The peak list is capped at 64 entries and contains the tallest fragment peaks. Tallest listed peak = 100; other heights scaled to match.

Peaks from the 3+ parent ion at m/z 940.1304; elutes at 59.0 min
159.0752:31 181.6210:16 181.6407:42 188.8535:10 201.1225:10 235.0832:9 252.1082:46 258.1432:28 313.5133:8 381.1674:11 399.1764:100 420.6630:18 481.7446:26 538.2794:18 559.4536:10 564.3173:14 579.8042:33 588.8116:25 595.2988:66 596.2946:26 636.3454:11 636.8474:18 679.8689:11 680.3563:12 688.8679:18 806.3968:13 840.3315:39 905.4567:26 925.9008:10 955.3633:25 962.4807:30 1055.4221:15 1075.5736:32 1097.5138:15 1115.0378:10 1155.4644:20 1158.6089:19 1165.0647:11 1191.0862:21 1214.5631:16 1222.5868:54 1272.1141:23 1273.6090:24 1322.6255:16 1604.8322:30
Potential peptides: {"NHFPVPNVGITLSLDPNGHM[+15.9949]ATDVVGT": "99%"}
Chemical formula: C123H192N34O40S | Monoisotopic mass: 2817.3756 Da | Explained intensity: 68% | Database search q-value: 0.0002 | Measured neutral mass: 2817.369 Da | Termini: one end was not made by the enzyme | Residues the ladder does not order: N1-H2, P4-V5, P6-N7, L12-S13, L14-D15, P16-T22, V25-T27
Annotation: y(12) 1214.5631 | b(2) 252.1082 | b(3) 399.1764 | b(5) 595.2988 | b(7) 806.3968 | b(8) 905.4567 | b(9) 962.4807 | b(9)(2+) 481.7446 | b(10) 1075.5736 | b(10)(2+) 538.2794 | b(11)(2+) 588.8116 | b(13)(2+) 688.8679 | b(15) 1604.8322 | b(22)(2+) 1165.0647 | b(23)(2+) 1222.5868 | b(24)(2+) 1272.1141 | y(2)-H2O 159.0752 | y(3)-H2O 258.1432 | b(2)-NH3 235.0832 | b(3)-H2O 381.1674 | b(11)-H2O 1158.6089 | b(11)-H2O(2+) 579.8042 | b(12)-H2O(2+) 636.3454 | b(12)-NH3(2+) 636.8474 | b(13)-H2O(2+) 679.8689 | b(13)-NH3(2+) 680.3563 | int. LS 201.1225

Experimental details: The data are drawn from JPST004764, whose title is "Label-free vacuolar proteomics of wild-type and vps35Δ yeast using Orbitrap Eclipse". The sample material stems from Saccharomyces cerevisiae. Experimental condition: strain: BY4741; material: isolated vacuoles; genotype: wild type; time: stationary phase. Digestion protease: trypsin. Instrument: Orbitrap Eclipse, HCD.